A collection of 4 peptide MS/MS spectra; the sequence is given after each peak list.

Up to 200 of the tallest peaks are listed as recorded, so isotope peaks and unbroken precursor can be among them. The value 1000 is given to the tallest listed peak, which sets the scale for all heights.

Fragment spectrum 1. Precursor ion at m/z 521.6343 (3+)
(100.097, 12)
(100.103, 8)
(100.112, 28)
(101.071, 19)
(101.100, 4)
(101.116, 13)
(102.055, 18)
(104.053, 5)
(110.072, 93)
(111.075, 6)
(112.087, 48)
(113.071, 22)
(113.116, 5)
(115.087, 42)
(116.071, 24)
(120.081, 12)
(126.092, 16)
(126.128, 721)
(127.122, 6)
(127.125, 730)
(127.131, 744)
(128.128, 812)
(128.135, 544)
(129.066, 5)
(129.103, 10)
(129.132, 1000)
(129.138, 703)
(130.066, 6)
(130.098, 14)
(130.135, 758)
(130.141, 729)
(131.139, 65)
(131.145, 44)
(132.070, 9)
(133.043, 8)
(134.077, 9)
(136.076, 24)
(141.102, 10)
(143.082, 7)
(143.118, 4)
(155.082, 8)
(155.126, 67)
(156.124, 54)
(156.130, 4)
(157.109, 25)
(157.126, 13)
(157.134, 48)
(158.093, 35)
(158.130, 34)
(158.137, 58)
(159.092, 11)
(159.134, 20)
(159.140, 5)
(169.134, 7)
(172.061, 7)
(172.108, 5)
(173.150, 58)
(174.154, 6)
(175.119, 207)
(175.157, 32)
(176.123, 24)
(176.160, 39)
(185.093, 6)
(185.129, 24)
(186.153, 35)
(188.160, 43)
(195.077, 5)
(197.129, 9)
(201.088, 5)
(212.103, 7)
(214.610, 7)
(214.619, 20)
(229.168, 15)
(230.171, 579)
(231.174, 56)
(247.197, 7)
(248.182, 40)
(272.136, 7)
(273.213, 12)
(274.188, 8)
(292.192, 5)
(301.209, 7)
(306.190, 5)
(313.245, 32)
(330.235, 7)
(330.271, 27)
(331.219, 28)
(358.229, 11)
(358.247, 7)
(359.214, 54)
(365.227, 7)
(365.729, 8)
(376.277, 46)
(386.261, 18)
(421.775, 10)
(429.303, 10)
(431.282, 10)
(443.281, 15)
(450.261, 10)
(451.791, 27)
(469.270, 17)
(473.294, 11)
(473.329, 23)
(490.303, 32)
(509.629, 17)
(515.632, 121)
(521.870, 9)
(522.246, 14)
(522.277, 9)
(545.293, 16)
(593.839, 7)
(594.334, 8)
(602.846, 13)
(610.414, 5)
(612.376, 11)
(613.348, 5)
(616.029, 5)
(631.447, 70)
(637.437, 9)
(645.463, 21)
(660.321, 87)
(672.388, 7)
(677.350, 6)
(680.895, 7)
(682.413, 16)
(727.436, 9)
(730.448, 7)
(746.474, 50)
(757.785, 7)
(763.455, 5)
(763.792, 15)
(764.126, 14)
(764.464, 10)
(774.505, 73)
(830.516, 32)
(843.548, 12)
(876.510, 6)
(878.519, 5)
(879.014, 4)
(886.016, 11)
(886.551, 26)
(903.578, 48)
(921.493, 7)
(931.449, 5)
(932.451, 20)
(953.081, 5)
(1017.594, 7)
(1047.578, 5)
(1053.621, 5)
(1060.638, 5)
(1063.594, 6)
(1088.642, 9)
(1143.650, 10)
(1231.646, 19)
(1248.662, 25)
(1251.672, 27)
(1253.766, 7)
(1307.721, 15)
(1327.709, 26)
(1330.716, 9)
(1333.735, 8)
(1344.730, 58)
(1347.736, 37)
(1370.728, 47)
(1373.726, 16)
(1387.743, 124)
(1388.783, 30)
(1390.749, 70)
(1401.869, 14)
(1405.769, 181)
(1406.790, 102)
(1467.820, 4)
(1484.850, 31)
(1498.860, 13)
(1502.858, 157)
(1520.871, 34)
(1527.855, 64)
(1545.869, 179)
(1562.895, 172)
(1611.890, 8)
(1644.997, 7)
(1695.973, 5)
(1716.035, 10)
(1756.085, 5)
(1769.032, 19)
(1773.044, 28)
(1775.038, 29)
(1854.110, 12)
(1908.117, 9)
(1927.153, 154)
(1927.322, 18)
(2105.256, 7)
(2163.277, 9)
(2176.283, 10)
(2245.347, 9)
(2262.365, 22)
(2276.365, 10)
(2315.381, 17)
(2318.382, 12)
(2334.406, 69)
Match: (tmt)-EWDRDK(tmt)VR as its M+1 isotope
Estimated confidence: almost certain, 99%
Modifications: a TMT 6/10/11-plex tag on the N-terminus and a TMT 6/10/11-plex tag on K6 | Explained intensity: 68% | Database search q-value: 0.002 | Neutral mass: 1561.881 Da (M+1 peak) | Residues whose order the peaks leave open: none
Matched peaks:
immonium E 102.055
immonium R-NH3 112.087
reporter ion 126.128
reporter ion 127.122
reporter ion 127.125
reporter ion 127.131
reporter ion 128.128
reporter ion 128.135
reporter ion 129.132
reporter ion 129.138
reporter ion 130.135
reporter ion 130.141
reporter ion 131.139
reporter ion 131.145
y1-H2O 157.109
y1-NH3 158.093
immonium W 159.092
y1 175.119
y1 M+1 176.123
cleaved tag 230.171
cleaved tag M+1 231.174
y2 274.188
a1 331.219
b1 359.214
y4-NH3^2 365.227
y4-NH3^2 M+1 365.729
y5-NH3^2 443.281
y5^2 451.791
b2 545.293
y3 631.447
b3 660.321
y4 746.474
b5 931.449
b5 M+1 932.451
y6 1017.594

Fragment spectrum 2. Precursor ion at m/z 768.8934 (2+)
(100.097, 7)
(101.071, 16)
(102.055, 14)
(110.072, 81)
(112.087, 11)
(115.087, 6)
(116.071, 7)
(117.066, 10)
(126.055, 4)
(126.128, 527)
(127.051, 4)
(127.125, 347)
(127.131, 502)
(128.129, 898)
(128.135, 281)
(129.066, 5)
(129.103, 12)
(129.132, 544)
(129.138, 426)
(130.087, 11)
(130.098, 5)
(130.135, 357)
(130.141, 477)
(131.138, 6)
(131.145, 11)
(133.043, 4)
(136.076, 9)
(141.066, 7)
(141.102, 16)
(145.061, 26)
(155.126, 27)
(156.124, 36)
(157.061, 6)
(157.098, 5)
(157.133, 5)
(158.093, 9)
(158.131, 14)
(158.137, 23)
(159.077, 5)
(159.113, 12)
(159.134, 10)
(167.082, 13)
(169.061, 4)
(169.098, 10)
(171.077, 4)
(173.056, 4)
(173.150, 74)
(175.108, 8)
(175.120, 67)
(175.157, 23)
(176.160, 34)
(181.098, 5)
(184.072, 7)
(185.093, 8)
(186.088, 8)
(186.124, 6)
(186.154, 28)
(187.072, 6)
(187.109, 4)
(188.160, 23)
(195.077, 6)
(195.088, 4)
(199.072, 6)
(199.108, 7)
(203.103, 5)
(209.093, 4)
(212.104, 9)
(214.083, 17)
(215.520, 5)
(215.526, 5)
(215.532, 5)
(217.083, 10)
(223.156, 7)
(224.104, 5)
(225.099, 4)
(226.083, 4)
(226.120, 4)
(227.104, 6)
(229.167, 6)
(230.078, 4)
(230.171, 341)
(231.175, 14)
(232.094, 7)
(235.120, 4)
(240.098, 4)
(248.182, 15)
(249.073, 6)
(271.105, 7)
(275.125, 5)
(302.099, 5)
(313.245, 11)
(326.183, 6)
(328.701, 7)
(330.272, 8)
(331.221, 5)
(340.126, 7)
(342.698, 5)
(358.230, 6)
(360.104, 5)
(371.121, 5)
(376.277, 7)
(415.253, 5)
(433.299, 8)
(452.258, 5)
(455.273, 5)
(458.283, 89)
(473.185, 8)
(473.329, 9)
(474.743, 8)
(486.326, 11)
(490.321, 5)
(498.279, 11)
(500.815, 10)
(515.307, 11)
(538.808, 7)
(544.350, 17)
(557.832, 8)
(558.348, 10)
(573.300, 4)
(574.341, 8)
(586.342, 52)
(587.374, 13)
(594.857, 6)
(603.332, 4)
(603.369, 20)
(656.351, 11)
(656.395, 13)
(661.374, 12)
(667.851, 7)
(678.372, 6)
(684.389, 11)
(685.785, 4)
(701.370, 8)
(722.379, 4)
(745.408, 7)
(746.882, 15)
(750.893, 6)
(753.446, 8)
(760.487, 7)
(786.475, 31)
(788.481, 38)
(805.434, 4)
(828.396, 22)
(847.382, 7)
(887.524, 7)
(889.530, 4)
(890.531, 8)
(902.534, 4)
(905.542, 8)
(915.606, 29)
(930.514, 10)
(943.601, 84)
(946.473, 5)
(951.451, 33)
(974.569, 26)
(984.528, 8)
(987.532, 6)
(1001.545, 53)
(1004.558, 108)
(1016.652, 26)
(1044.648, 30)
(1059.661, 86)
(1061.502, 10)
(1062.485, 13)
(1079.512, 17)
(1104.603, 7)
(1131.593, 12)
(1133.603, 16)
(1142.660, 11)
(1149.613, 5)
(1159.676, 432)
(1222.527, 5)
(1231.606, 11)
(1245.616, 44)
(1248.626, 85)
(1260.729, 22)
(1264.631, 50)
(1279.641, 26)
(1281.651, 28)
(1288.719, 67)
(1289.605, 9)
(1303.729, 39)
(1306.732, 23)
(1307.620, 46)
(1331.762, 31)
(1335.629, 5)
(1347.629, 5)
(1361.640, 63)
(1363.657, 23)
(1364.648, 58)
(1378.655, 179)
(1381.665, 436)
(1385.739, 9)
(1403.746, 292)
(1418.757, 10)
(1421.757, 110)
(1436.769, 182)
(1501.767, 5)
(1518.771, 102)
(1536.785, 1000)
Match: (tmt)-K(succ)QK(tmt)TDEDD
Estimated confidence: highly likely, 90%
Modifications: a TMT 6/10/11-plex tag on the N-terminus, succinylation on K1 and a TMT 6/10/11-plex tag on K3 | Precursor error: +0.1 ppm | Explained intensity: 68% | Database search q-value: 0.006 | Neutral mass: 1535.772 Da | Residues whose order the peaks leave open: none
Matched peaks:
immonium Q 101.071
immonium E 102.055
reporter ion 126.128
reporter ion 127.125
reporter ion 127.131
reporter ion 128.129
reporter ion 128.135
reporter ion 129.132
reporter ion 129.138
reporter ion 130.135
reporter ion 130.141
reporter ion 131.138
reporter ion 131.145
cleaved tag 230.171
cleaved tag M+1 231.175
y2 249.073
y3-H2O 360.104
b1 458.283
a2 558.348
internal K(tmt)TD 574.341
b2 586.342
internal QK(tmt)T 587.374
a3 915.606
b3 943.601
y6 951.451
a4 1016.652
b4 1044.648
y7-H2O 1061.502
y7-NH3 1062.485
y7 1079.512
b5 1159.676
a6 1260.729
b6 1288.719
b7-H2O 1385.739
b7 1403.746
prec 1536.785

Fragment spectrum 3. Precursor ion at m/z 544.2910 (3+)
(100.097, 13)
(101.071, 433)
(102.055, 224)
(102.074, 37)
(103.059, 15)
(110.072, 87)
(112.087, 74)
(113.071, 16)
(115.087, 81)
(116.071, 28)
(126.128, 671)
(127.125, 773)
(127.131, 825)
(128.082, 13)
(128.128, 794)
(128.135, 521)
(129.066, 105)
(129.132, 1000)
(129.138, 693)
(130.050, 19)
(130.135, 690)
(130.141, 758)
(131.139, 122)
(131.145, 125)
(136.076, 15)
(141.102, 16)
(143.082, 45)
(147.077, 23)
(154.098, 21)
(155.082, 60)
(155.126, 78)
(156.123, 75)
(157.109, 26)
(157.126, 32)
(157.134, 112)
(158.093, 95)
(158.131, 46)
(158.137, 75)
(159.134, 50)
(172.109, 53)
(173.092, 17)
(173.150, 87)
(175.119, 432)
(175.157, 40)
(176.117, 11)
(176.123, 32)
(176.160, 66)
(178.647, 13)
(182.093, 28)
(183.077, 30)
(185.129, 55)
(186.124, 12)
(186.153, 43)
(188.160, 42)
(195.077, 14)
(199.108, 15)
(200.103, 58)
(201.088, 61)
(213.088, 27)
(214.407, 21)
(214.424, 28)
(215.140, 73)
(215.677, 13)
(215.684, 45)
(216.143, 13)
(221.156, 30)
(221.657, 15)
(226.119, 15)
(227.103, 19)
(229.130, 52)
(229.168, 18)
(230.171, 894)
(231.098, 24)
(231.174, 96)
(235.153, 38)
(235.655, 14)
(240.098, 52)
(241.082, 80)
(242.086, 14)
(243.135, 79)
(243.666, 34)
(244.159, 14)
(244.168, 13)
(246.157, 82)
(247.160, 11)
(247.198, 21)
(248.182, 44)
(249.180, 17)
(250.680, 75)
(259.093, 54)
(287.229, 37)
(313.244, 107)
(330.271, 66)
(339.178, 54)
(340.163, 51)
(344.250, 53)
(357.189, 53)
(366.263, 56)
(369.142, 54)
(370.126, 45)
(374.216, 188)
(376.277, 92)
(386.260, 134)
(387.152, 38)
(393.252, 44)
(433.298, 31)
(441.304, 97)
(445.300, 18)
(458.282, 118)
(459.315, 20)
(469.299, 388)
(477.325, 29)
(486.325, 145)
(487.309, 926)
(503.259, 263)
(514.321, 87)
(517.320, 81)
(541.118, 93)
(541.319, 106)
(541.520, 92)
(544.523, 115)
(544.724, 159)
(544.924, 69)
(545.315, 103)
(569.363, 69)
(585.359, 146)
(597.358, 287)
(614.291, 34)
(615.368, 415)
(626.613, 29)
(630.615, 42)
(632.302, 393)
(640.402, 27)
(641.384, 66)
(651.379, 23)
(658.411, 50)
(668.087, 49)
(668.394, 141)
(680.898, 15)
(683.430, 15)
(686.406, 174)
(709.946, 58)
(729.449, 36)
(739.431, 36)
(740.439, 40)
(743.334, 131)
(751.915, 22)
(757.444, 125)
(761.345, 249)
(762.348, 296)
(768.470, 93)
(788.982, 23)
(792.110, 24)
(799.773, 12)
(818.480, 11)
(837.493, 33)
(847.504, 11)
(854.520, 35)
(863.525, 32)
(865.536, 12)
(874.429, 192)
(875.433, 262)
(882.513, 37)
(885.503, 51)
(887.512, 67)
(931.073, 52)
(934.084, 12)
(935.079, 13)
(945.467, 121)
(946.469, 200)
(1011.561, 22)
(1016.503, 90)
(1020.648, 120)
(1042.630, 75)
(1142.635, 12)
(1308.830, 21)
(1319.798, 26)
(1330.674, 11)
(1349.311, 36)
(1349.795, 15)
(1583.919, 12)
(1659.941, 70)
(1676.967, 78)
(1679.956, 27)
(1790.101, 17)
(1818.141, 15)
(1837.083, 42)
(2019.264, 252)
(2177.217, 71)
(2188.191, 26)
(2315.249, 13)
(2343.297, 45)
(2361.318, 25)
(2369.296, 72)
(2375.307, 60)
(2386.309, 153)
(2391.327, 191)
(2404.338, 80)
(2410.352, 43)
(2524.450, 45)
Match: EK(tmt)QAALEEEQAR
Estimated confidence: almost certain, 99%
Modifications: a TMT 6/10/11-plex tag on K2 | Precursor error: -0.8 ppm | Explained intensity: 67% | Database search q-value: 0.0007 | Neutral mass: 1629.851 Da | Residues whose order the peaks leave open: E1-K2
Matched peaks:
immonium Q 101.071
a1 102.055
immonium Q M+1 102.074
a1 M+1 103.059
immonium R-NH3 112.087
internal AA-CO 115.087
reporter ion 126.128
reporter ion 127.125
reporter ion 127.131
reporter ion 128.128
reporter ion 128.135
reporter ion 129.132
reporter ion 129.138
reporter ion 130.135
reporter ion 130.141
reporter ion 131.139
reporter ion 131.145
internal AA 143.082
y1-H2O 157.109
internal AL-CO 157.134
y1-NH3 158.093
internal QA-CO 172.109
y1 175.119
y1 M+1 176.123
internal AL 185.129
internal QA 200.103
internal LE-CO 215.140
internal LE-CO M+1 216.143
y2-NH3 229.130
cleaved tag 230.171
internal EE-CO 231.098
cleaved tag M+1 231.174
b2-H2O^2 235.153
b2-H2O^2 M+1 235.655
internal EE-H2O 241.082
internal EE-H2O M+1 242.086
internal LE 243.135
b2^2 244.159
y2 246.157
y2 M+1 247.160
internal EE 259.093
y3-NH3 357.189
internal EEQ-H2O 369.142
y3 374.216
internal EEQ 387.152
a2 459.315
b2-H2O 469.299
internal K(tmt)Q 486.325
b2 487.309
y4 503.259
b3-H2O 597.358
y5-H2O 614.291
b3 615.368
y5 632.302
a4 658.411
b4-H2O 668.394
b4 686.406
a5 729.449
b5-H2O 739.431
y6-H2O 743.334
b5 757.444
y6 761.345
y7 874.429
y8 945.467
y9 1016.503

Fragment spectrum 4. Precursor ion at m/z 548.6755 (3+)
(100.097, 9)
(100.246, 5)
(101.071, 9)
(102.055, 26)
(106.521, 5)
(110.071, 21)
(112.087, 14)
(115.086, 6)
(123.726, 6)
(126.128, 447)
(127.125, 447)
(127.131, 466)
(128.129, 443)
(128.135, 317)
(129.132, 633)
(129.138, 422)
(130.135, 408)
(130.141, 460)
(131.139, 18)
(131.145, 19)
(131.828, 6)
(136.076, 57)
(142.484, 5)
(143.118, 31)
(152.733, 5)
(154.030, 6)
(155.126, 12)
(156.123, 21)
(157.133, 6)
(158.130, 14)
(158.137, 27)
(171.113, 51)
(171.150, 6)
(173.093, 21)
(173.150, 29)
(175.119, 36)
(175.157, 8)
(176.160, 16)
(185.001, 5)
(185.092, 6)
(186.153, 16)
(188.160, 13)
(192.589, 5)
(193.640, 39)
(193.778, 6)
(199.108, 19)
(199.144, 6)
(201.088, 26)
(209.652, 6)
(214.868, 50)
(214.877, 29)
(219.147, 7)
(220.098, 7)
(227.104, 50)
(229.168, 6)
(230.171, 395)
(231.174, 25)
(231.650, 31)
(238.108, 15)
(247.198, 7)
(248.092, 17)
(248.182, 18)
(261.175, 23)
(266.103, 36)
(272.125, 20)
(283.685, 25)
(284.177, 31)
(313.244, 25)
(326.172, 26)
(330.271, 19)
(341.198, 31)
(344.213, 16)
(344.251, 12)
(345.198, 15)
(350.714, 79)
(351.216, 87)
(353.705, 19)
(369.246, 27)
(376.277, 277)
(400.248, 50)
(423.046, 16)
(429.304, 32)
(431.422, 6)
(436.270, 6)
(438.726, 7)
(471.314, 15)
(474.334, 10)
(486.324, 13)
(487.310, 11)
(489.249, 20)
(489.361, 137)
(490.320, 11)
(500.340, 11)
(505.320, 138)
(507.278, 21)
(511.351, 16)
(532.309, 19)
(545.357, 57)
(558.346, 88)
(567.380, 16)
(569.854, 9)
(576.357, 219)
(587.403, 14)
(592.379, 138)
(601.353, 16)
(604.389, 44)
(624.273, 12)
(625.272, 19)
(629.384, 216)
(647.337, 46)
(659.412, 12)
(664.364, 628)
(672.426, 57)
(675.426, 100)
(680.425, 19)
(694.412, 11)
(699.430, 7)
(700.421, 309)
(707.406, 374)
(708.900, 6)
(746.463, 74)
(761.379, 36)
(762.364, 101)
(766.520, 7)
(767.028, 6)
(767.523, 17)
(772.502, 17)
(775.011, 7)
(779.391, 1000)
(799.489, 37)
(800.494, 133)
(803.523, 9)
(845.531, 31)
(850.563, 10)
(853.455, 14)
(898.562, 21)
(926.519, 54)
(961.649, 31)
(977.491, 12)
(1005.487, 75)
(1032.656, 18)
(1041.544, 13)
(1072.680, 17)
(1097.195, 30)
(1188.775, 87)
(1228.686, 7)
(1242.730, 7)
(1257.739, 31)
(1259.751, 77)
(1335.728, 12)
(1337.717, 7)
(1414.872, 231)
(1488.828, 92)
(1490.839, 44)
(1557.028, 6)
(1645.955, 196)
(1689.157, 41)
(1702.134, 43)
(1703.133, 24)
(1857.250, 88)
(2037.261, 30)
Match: K(tmt)AEAAVVAVAEK(tmt)
Estimated confidence: highly likely, 95%
Modifications: a TMT 6/10/11-plex tag on K1 and a TMT 6/10/11-plex tag on K12 | Precursor error: +1.4 ppm | Explained intensity: 53% | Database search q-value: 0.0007 | Neutral mass: 1643.005 Da | Residues whose order the peaks leave open: K1-A2
Matched peaks:
immonium E 102.055
reporter ion 126.128
reporter ion 127.125
reporter ion 127.131
reporter ion 128.129
reporter ion 128.135
reporter ion 129.132
reporter ion 129.138
reporter ion 130.135
reporter ion 130.141
reporter ion 131.139
reporter ion 131.145
cleaved tag 230.171
cleaved tag M+1 231.174
internal AEA 272.125
a1 330.271
b5^2 350.714
y1 376.277
b6^2 400.248
b2 429.304
y2-H2O 487.310
y2 505.320
b3 558.346
y3 576.357
b4 629.384
a5 672.426
y4 675.426
b5 700.421
y5 746.463
b6 799.489
y6 845.531
b7 898.562

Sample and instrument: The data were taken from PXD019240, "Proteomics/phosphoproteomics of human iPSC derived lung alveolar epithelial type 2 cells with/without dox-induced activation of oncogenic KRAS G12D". Organism of origin: Homo sapiens. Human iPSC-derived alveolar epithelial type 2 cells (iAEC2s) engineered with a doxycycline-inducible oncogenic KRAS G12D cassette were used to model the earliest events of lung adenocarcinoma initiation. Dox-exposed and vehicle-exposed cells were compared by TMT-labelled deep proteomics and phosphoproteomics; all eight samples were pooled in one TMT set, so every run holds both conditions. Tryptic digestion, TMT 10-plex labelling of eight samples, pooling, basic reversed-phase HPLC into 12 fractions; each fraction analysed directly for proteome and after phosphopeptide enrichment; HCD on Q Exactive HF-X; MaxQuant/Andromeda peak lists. Enzymatic digestion was performed using trypsin. Instrument of acquisition: Q Exactive HF-X. Multiply charged fragments may be listed at their singly charged m/z, since the data were charge-deconvoluted.